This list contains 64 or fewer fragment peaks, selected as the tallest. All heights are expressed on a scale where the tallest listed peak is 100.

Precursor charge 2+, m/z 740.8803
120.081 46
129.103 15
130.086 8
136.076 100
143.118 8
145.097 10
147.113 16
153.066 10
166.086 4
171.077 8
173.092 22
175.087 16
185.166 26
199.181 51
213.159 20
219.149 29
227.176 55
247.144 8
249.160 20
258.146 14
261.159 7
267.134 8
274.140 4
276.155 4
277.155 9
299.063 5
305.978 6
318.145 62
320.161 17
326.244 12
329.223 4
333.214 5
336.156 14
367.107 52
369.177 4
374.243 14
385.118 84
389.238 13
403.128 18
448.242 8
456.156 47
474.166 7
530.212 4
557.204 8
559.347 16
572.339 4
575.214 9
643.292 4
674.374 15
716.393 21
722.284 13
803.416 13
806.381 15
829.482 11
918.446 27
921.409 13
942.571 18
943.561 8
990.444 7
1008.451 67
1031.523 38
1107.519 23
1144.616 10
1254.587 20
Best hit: LLFVSDTQEN(+0.98)SVK, probability 0.98
Modified residues: deamidation on N10; Calculated monoisotopic mass: 1479.7457 Da; Error: +0.2 ppm; Matched intensity: 27%; Bond coverage: 6 of 12; Protein's organism: Clostridioides difficile; Precursor neutral mass: 1479.746 Da
Peak annotations:
147.113: y(1)
333.214: y(3)
448.242: y(4)
1008.451: y(9)
1107.519: y(10)
1254.587: y(11)
227.176: b(2)
374.243: b(3)
129.103: y(1)-H2O
130.086: y(1)-NH3
990.444: y(9)-H2O
199.181: a(2)
120.081: imm. F

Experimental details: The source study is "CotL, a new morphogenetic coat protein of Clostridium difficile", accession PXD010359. Sample organism: Clostridioides difficile 630. The proteins underwent trypsin digestion. Fragmentation by HCD; spectra measured on Q Exactive HF.